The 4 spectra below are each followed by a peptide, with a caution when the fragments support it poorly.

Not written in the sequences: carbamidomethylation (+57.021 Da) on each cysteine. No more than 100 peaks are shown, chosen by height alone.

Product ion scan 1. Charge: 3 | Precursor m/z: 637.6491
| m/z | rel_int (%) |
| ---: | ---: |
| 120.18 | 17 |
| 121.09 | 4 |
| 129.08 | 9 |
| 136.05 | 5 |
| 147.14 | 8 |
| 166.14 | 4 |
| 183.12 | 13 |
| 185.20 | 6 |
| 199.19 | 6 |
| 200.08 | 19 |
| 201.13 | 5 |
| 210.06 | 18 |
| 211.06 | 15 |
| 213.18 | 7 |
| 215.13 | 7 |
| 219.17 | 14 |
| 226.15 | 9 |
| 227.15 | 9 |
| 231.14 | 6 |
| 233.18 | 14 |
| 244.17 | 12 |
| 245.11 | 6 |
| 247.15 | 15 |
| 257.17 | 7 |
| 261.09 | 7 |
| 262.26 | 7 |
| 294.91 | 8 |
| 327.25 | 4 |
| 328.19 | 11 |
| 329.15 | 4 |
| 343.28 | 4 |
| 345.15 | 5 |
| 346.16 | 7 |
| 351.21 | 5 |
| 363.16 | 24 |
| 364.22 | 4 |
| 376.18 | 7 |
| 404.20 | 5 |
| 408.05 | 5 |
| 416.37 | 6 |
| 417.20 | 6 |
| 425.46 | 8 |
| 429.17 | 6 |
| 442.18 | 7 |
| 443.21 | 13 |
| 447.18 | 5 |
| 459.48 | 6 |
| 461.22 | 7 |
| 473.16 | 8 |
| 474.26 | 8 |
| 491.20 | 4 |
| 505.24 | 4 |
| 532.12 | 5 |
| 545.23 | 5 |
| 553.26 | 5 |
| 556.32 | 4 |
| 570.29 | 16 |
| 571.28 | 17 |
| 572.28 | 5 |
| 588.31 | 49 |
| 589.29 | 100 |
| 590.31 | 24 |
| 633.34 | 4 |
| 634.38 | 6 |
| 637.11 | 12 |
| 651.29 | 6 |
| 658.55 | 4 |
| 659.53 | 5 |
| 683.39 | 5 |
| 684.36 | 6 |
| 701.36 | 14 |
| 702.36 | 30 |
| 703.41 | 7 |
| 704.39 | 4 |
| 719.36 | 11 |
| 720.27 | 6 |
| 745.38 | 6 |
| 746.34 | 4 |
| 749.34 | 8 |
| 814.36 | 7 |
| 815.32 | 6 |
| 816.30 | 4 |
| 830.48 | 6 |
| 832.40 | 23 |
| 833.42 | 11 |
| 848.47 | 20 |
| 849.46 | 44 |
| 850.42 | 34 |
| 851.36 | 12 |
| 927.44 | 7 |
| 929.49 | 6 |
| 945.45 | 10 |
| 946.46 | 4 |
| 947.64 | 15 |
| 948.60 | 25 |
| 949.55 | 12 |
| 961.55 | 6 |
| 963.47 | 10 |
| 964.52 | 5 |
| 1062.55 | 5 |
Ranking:
#1 AQGFTEDTIVFLPQTDK as its M+1 isotope [favoured]
Fragment assignments:
- y1, 147.14
- y2, 262.26
- y3, 363.16
- y4, 491.20
- y5, 588.31
- y6, 701.36
- y7, 848.47
- y8, 947.64
- b2, 200.08
- b3, 257.17
- b4, 404.20
- b5, 505.24
- b6, 634.38
- b7, 749.34
- b9, 963.47
- b10, 1062.55
- y2-H2O, 244.17
- y3-H2O, 345.15
- y3-NH3, 346.16
- y5-H2O, 570.29
- y5-NH3, 571.28
- y6-H2O, 683.39
- y6-NH3, 684.36
- y7-H2O, 830.48
- b2-NH3, 183.12
- b8-H2O, 832.40
- b9-H2O, 945.45
- y1-H2O or b3²⁺, 129.08
- imm F, 120.18
- y3 13C, 364.22
- y5-NH3 13C, 572.28
- b8-H2O 13C, 833.42
- b9 13C, 964.52

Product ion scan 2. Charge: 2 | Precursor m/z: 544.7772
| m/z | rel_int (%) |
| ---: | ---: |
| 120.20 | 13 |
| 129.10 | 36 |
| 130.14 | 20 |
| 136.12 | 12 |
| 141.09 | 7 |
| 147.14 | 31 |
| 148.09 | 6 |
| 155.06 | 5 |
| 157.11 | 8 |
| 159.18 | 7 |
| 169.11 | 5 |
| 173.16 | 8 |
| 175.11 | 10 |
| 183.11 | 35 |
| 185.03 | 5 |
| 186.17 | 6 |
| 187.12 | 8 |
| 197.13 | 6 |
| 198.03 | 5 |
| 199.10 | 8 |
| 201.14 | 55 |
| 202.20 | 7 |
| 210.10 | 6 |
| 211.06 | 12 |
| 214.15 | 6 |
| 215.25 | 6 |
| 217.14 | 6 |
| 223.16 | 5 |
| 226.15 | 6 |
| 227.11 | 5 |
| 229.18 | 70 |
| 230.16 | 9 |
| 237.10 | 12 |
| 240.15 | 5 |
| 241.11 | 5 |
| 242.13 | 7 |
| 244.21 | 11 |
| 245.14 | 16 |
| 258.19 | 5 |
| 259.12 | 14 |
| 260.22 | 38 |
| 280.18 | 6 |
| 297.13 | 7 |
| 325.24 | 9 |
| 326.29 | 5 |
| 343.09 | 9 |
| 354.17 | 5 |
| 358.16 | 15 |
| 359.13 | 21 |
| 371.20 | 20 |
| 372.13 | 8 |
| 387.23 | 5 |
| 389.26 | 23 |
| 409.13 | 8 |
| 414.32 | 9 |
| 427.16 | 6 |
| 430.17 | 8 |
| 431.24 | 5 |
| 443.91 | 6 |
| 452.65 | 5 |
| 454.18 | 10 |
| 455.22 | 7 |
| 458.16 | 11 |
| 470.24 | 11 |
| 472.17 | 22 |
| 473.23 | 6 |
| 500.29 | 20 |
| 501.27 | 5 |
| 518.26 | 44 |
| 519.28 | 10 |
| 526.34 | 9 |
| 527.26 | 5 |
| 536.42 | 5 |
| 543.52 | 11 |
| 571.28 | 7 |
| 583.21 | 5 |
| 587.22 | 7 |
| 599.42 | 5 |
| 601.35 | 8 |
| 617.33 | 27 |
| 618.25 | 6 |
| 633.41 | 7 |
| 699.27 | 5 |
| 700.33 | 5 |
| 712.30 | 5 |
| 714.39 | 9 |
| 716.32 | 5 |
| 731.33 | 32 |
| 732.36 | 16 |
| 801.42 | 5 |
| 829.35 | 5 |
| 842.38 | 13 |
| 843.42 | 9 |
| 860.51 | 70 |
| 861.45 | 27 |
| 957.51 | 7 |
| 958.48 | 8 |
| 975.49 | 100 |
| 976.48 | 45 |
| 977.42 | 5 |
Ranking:
#1 IDQ[+0.9840]NVEELK [probable]
Precursor error: +0.1 ppm
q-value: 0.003
Fragment assignments:
- y1, 147.14
- y2, 260.22
- y3, 389.26
- y4, 518.26
- y5, 617.33
- y6, 731.33
- y7, 860.51
- y8, 975.49
- b2, 229.18
- b3, 358.16
- b4, 472.17
- b5, 571.28
- b7, 829.35
- y1-H2O, 129.10
- y3-H2O, 371.20
- y4-H2O, 500.29
- y5-H2O, 599.42
- y6-NH3, 714.39
- y8-H2O, 957.51
- y8-NH3, 958.48
- b2-H2O, 211.06
- b4-H2O, 454.18
- a2, 201.14
- a7, 801.42
- b4 13C, 473.23
- y4 13C, 519.28
- y5 13C, 618.25
- y6 13C, 732.36
- y7 13C, 861.45
- y8 13C, 976.48

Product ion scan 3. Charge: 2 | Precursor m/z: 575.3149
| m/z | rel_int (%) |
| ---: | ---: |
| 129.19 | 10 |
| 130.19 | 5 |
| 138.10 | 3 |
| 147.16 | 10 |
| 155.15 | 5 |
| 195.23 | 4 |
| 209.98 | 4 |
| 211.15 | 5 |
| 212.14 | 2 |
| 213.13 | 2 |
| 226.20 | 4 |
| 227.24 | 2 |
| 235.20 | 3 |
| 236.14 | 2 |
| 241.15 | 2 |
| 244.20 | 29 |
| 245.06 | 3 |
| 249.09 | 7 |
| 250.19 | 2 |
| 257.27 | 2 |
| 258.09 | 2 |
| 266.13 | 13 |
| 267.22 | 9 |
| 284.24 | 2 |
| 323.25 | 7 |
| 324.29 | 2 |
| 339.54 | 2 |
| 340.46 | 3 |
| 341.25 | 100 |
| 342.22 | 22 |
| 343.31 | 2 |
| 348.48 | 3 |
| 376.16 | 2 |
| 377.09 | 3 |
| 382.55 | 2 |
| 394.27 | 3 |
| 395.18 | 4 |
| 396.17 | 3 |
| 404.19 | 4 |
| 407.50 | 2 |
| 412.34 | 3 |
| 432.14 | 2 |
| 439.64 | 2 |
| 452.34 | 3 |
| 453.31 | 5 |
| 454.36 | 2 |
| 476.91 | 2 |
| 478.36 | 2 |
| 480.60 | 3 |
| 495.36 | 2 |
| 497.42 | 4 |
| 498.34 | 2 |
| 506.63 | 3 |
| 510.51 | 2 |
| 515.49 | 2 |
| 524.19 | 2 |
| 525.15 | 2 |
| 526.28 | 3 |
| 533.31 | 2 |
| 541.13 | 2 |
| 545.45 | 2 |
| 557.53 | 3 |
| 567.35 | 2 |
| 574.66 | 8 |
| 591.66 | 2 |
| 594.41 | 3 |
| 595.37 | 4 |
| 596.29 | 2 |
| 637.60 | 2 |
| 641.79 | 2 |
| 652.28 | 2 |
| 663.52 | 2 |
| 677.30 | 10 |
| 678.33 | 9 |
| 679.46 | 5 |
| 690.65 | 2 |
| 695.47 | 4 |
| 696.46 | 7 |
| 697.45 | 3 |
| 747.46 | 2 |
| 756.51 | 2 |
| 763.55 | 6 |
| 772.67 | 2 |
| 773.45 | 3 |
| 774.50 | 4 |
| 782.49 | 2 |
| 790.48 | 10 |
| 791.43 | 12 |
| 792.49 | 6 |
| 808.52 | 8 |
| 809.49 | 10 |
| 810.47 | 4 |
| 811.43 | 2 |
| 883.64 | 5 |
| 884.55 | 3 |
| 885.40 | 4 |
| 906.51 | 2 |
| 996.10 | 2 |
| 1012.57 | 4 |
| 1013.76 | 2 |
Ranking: no confident match

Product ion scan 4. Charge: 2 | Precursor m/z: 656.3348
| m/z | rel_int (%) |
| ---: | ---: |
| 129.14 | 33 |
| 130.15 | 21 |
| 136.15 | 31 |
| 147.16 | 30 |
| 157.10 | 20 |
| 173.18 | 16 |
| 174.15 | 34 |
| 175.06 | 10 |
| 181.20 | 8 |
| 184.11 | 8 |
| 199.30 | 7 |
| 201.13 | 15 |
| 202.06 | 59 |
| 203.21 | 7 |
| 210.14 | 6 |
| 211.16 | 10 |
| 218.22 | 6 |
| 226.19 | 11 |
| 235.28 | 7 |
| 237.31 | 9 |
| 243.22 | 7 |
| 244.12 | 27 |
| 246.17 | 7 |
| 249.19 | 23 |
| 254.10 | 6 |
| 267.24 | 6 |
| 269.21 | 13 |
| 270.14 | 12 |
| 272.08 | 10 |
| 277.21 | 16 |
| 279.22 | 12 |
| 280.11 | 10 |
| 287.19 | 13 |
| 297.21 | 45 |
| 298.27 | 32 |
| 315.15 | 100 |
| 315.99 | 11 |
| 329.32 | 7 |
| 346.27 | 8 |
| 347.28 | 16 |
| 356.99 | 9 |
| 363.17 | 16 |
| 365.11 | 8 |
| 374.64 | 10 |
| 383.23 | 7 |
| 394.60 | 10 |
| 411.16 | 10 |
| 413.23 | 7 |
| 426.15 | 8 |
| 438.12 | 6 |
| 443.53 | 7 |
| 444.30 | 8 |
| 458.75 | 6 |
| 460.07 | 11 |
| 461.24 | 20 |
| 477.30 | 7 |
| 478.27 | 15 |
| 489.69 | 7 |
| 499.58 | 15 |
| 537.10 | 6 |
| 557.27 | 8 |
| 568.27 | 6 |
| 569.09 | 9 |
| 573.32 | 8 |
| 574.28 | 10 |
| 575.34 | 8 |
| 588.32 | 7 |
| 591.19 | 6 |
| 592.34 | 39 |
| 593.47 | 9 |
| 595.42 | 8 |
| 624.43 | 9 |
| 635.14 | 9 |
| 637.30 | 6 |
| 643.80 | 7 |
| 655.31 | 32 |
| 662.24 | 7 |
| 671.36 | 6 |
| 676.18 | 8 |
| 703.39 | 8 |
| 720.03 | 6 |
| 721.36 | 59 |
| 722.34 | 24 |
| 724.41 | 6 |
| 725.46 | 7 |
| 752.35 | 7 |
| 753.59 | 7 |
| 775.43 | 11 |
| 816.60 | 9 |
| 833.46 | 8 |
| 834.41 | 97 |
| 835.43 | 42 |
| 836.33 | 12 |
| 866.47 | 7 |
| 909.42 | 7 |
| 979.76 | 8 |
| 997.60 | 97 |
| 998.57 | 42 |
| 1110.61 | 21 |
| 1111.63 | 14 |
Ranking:
#1 NSLYLQ[+0.9840]MNSLK [secure]
Precursor error: +0.8 ppm
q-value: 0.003
Fragment assignments:
- y1, 147.16
- y3, 347.28
- y5, 592.34
- y6, 721.36
- y7, 834.41
- y8, 997.60
- y9, 1110.61
- b2, 202.06
- b3, 315.15
- b4, 478.27
- b5, 591.19
- y1-H2O, 129.14
- y2-NH3, 243.22
- y3-H2O, 329.32
- y4-NH3, 444.30
- b2-H2O, 184.11
- b5-H2O, 573.32
- b7-H2O, 833.46
- a2, 174.15
- a3, 287.19
- b4-NH3 or y4, 461.24
- b5-NH3 or y5-H2O, 574.28
- b6-NH3 or y6-H2O, 703.39
- imm Y, 136.15
- y5 13C, 593.47
- y6 13C, 722.34
- y7 13C, 835.43
- y8 13C, 998.57
- y9 13C, 1111.63

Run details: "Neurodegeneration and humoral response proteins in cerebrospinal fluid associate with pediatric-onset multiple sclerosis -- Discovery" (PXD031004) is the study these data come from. Source organism: Homo sapiens. For digestion, trypsin was used. For these measurements the instrument was Orbitrap Fusion. Fragments were measured at unit resolution, so match them within 0.5 m/z.